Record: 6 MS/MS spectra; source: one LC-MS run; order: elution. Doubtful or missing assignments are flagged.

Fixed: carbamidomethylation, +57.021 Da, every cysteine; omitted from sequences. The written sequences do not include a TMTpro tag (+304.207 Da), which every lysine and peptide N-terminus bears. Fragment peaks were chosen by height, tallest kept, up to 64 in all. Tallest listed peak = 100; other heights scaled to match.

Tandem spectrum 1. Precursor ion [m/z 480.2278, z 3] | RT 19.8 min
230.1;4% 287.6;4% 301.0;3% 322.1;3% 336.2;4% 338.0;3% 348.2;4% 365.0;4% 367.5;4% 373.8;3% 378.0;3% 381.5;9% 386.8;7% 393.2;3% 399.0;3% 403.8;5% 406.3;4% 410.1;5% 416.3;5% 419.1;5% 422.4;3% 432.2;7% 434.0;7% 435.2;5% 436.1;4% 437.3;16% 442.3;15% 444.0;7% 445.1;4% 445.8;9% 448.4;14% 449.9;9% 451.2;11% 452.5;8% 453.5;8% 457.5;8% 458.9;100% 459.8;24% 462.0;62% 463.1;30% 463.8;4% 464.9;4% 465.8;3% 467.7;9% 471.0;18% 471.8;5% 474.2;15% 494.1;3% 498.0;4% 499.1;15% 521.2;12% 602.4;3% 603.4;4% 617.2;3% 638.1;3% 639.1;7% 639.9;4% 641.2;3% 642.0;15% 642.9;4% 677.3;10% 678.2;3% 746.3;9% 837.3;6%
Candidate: no reliable match

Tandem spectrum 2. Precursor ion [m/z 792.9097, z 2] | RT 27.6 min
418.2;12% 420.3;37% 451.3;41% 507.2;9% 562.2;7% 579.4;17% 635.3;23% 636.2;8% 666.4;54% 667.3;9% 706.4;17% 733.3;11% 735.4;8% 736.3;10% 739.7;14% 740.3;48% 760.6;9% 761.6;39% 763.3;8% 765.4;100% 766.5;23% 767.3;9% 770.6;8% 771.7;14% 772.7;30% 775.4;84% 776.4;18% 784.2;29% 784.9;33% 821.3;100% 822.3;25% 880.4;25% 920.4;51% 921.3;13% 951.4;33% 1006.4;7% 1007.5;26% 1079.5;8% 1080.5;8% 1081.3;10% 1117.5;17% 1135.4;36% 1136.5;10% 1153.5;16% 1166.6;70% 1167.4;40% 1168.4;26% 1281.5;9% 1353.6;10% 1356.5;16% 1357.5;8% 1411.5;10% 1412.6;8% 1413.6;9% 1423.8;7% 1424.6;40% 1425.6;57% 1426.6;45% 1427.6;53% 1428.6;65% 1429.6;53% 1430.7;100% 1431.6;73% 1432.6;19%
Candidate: LSSGGGSSSETVGR
Match probability: 75%
Other contenders: another sequence or form (25%)
What each peak is:
ion	m/z
b1 +L	418.2
b5	706.4
b6 +G	763.3
b10	1153.5
b12 +TV	1353.6
b9-H2O	1006.4
precursor-H2O(2+)	784.2

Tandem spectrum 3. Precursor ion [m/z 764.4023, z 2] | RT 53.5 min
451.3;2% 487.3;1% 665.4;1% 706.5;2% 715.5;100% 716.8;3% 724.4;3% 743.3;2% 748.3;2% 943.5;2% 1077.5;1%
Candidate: LS[+79.9663]AEYEK
Match probability: 80%
Other contenders: another sequence or form (20%)
What each peak is:
ion	m/z
y1 +K	451.3
y3 +YE	743.3
b6	1077.5
b2-H3PO4	487.3
precursor-H3PO4(2+)	715.5

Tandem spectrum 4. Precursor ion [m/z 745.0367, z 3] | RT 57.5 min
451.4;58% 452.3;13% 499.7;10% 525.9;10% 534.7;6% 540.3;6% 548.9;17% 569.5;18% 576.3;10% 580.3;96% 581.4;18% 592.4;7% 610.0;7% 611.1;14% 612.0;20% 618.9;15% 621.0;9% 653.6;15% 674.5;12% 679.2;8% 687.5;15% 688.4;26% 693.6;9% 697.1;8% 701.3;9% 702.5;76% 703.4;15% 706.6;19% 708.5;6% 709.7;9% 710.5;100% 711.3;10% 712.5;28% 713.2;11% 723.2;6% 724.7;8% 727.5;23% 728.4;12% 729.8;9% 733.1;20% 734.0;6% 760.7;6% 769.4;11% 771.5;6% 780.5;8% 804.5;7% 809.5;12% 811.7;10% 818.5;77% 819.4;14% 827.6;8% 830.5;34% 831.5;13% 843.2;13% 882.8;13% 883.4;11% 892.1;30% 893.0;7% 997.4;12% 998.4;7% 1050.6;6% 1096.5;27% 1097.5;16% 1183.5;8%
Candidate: TTS[+79.9663]PPEVSGYSYEK
Match probability: 85%
Other contenders: TT[+79.9663]SPPEVSGYSYEK (10%)
The site of the modification is ambiguous.
Bonds covered: 8 of 13 | Order not fixed by the main ion series: T1-S3, P4-E6, S11-Y12
What each peak is, assuming the first:
ion	m/z
y1 +K	451.4
y2 +E	580.3
y4 +SY	830.5
y6 +GY	1050.6
y6(2+)	525.9
y7(2+) +S	569.5
y8(2+) +V	618.9
y11(2+) +PPE	780.5
b6	997.4
b7 +V	1096.5
b7(2+)	548.9
b8 +S	1183.5
b8(2+)	592.4
b9(2+) +G	621.0
b10(2+) +Y	702.5
b12(2+) +SY	827.6
b13(2+) +E	892.1
y8-H2O(2+)	610.0
b3-H3PO4	576.3
b9-H2O(2+)	612.0
b10-H3PO4(2+)	653.6
b10-H2O(2+)	693.6
b11-H3PO4(2+)	697.1
b12-H2O(2+)	818.5
b13-H3PO4(2+)	843.2
precursor-H3PO4(3+)	712.5
y1 M+1	452.3
y2 M+1	581.4
y4 M+1	831.5
b6 M+1	998.4
b7 M+1	1097.5

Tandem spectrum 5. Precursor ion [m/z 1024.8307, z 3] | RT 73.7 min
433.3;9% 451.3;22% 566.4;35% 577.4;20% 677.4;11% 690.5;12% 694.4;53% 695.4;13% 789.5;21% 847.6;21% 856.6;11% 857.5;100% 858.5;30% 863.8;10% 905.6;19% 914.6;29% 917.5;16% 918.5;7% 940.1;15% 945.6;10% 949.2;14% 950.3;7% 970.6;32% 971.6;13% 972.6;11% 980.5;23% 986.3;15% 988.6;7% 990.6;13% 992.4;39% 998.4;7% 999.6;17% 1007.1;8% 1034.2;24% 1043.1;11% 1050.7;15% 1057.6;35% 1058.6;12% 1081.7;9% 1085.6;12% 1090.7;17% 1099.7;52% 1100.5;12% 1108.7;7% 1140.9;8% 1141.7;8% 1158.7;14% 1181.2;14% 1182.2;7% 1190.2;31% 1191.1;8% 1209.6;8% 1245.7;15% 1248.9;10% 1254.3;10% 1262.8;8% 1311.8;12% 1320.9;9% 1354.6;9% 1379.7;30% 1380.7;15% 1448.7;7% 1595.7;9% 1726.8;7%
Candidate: QGSPDQVS[+79.9663]PVSEMTSTSLYQDK
Match probability: 99%
Bonds covered: 16 of 21 | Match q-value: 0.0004 | Order not fixed by the main ion series: G2-S3, P4-D5, V7-S8, P9-V10, S11-E12
What each peak is:
ion	m/z
y1 +K	451.3
y2 +D	566.4
y3 +Q	694.4
y4 +Y	857.5
y5 +L	970.6
y6 +S	1057.6
y7 +T	1158.7
y8 +S	1245.7
y12(2+)	847.6
y14(2+) +PV	945.6
y19(2+)	1248.9
y21(2+) +GS	1320.9
b1 +Q	433.3
b3 +GS	577.4
b5 +PD	789.5
b6 +Q	917.5
b10	1379.7
b10(2+)	690.5
b12 +SE	1595.7
b13 +M	1726.8
b13(2+)	863.8
b14(2+) +T	914.6
b18(2+)	1108.7
b19(2+) +Y	1190.2
b20(2+) +Q	1254.3
y3-NH3	677.4
b7-H2O	998.4
b8-H3PO4	1085.6
b11-H2O	1448.7
b14-H2O(2+)	905.6
b15-H2O(2+)	949.2
b17-H2O(2+)	1043.1
b18-H2O(2+)	1099.7
b19-H3PO4(2+)	1140.9
b19-H2O(2+)	1181.2
b21-H3PO4(2+)	1262.8
a7	988.6
b7-NH3 or b16-H2O(2+)	999.6
b21(2+) or y21-H2O(2+)	1311.8
precursor-H3PO4(3+)	992.4
y3 M+1	695.4
y4 M+1	858.5
b6 M+1	918.5
y5 M+1	971.6
y6 M+1	1058.6
b10 M+1	1380.7

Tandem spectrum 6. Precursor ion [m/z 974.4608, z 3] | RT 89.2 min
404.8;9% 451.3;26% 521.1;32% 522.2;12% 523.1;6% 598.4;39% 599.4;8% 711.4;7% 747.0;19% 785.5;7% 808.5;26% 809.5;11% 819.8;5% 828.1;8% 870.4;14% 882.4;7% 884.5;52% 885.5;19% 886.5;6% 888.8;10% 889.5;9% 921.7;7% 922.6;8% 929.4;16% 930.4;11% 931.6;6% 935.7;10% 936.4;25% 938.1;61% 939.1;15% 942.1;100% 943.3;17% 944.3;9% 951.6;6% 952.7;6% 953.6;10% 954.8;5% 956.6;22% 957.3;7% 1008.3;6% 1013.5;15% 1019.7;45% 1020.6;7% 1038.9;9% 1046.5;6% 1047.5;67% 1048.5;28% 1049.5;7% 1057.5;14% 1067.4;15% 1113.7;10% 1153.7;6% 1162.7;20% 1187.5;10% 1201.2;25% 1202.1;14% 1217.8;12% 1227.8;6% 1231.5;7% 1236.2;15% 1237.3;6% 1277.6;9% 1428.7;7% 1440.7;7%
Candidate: DSDYVYPSLES[+79.9663]DEDNPIFK
Match probability: 85%
Other contenders: DSDYVYPS[+79.9663]LESDEDNPIFK (15%)
The site of the modification is ambiguous.
Bonds covered: 10 of 18 | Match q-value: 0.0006 | Order not fixed by the main ion series: D1-Y4, L9-D14
What each peak is, assuming the first:
ion	m/z
y1 +K	451.3
y2 +F	598.4
y3 +I	711.4
y4 +P	808.5
y4(2+)	404.8
y5 +N	922.6
y12(2+)	889.5
y13(2+) +P	938.1
y14(2+) +Y	1019.7
b4	785.5
b5 +V	884.5
b6 +Y	1047.5
b8 +PS	1231.5
b17(2+)	1162.7
b18(2+) +F	1236.2
b14-H3PO4(2+)	951.6
b17-H3PO4(2+)	1113.7
b17-H2O(2+)	1153.7
precursor-H3PO4(3+)	942.1
y2 M+1	599.4
y4 M+1	809.5
b5 M+1	885.5
b6 M+1	1048.5

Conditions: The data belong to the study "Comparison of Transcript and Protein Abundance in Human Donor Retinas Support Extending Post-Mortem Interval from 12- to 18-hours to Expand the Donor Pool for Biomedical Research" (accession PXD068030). Material from Homo sapiens was analysed. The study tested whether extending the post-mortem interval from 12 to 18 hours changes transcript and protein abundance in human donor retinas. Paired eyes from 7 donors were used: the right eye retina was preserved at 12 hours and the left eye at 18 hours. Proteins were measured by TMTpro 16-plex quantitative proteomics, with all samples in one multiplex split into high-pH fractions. Conditions of this sample: material: retina (macular punch inferior to fovea); mixed in multiplex: post-mortem interval 12 h and 18 h, 7 donors; fraction: high pH fraction 20% acetonitrile. Digestion protease: trypsin. MS instrument: Orbitrap Eclipse | fragmentation: CID. Expect fragment mass errors of up to 0.5 m/z.